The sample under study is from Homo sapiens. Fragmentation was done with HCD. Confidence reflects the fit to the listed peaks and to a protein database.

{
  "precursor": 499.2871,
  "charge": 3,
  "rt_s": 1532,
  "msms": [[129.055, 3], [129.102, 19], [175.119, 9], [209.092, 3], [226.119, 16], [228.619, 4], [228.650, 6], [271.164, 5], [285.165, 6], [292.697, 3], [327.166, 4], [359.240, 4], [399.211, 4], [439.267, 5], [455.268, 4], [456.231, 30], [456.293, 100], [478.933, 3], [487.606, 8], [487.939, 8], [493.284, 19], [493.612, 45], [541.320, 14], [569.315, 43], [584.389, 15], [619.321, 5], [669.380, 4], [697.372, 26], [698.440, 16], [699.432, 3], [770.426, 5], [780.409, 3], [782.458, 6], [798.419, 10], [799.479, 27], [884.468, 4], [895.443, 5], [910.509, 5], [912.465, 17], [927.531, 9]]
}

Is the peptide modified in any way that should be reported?
The answer is no.

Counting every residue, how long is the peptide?
Its length is 13 residues.

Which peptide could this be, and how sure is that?
RQNGIQTNKPALR, very high, 99%

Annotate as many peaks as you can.
175.119: y1 | 228.619: b4²⁺ | 228.650: y4²⁺ | 285.165: b2 | 292.697: y5²⁺ | 359.240: y3 | 399.211: b3 | 439.267: y4-NH3 | 455.268: y8-H2O²⁺ | 456.231: b4 | 456.293: y4 | 493.284: prec-H2O³⁺ | 493.612: prec-NH3³⁺ | 541.320: a5 | 569.315: b5 | 584.389: y5 | 669.380: a6 | 697.372: b6 | 698.440: y6 | 770.426: a7 | 780.409: b7-H2O | 782.458: y7-NH3 | 798.419: b7 | 799.479: y7 | 884.468: a8 | 895.443: b8-NH3 | 910.509: y8-NH3 | 912.465: b8 | 927.531: y8

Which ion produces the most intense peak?
m/z 456.293, ion y4, the last 4 residues (PALR), charge 1+.